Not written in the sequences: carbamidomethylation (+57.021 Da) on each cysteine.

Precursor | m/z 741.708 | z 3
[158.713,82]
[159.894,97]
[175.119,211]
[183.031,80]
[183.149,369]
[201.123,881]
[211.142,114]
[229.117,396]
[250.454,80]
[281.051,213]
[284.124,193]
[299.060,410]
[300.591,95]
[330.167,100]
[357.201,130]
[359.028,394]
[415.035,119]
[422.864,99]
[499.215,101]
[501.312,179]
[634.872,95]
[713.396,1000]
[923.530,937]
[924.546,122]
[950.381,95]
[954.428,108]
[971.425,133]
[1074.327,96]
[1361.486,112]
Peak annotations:
175.12	y_1 +R
501.31	y_4 +VNI
713.40	y_6 +PD
357.20	y_6++
923.53	y_8 +PL
229.12	b_2 +DL
330.17	b_3 +T
201.12	a_2
183.15	internal PL-CO
211.14	internal PL
284.12	internal PGE
499.22	internal PGESQ
Putative peptide: DLTPGESQETLEPLPDVNIR 0.90
Mods: none; Molecular formula: C95H155N25O36; Intensity explained: 65%; Backbone bonds with an ion: 6 of 19; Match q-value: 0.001; From protein: 26S proteasome non-ATPase regulatory subunit 1 (TRIADDRAFT_64198, B3S5N5); Measured neutral mass: 2222.102 Da

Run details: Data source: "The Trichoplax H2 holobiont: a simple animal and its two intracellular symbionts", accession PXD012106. Species: Trichoplax sp. H2. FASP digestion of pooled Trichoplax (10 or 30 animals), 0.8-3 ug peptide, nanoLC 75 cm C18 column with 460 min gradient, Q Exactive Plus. Conditions of this sample: material: whole animals. The peptides result from digestion with trypsin. Fragmentation was done with HCD.